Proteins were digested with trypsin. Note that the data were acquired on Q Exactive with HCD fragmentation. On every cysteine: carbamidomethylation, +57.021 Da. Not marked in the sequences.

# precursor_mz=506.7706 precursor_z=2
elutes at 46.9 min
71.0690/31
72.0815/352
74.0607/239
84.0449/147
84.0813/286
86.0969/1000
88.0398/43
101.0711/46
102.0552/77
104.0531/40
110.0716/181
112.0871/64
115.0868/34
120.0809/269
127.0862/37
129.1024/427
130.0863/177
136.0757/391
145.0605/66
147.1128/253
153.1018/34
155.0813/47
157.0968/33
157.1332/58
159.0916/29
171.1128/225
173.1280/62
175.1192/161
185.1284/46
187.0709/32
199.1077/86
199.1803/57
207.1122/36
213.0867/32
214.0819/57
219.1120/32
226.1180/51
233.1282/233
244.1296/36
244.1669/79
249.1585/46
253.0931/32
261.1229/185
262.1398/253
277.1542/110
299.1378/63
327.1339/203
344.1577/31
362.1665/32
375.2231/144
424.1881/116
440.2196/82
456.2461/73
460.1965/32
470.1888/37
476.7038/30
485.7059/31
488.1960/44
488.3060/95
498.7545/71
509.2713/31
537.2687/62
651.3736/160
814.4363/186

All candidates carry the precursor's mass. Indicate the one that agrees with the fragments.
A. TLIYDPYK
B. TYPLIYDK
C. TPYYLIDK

C: TPYYLIDK. b and y ions matched: 2 for A, 5 for B and 9 for C.

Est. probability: 99%
Interpreted peaks: a1 = 74.0607 | immonium K-NH3 = 84.0813 | immonium L/I = 86.0969 | immonium D = 88.0398 | y1-H2O = 129.1024 | y1-NH3 = 130.0863 | immonium Y = 136.0757 | y1 = 147.1128 | a2 = 171.1128 | b2 = 199.1077 | int. PY-CO = 233.1282 | y2-H2O = 244.1296 | int. YL-CO = 249.1585 | int. PY = 261.1229 | y2 = 262.1398 | int. YL = 277.1542 | int. YY-CO = 299.1378 | int. YY = 327.1339 | b3-H2O = 344.1577 | b3 = 362.1665 | y3 = 375.2231 | int. PYY = 424.1881 | int. YYL = 440.2196 | y7^2+ = 456.2461 | y4 = 488.3060 | int. PYYL = 537.2687 | y5 = 651.3736 | y6 = 814.4363